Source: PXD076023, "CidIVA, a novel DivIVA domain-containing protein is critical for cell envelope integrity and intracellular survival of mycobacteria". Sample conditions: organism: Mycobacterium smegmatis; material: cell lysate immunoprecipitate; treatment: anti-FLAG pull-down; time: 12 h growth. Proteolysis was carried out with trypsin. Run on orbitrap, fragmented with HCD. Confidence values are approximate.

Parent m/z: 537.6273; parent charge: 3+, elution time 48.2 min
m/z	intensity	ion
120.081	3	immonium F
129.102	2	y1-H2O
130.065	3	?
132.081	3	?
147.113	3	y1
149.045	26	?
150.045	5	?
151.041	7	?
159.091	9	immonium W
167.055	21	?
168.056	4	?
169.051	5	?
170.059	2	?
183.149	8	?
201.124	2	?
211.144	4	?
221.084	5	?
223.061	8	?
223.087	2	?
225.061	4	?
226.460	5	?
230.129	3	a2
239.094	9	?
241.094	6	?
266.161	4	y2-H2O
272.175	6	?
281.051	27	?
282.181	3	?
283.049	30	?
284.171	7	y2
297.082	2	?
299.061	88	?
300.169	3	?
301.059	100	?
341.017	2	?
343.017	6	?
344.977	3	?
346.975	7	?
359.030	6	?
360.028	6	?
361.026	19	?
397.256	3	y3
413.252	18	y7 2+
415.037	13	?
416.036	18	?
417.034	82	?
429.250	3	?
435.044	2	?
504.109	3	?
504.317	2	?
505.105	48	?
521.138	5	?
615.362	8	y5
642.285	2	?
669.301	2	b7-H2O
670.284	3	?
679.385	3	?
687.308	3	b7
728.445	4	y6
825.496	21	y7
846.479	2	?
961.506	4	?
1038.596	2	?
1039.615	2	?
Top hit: WADSLGGVPLAFIHK, 0.90
Theoretical neutral mass: 1609.8617 Da | Matched intensity: 13% | Order taken from the database: W1-G7, A11-F12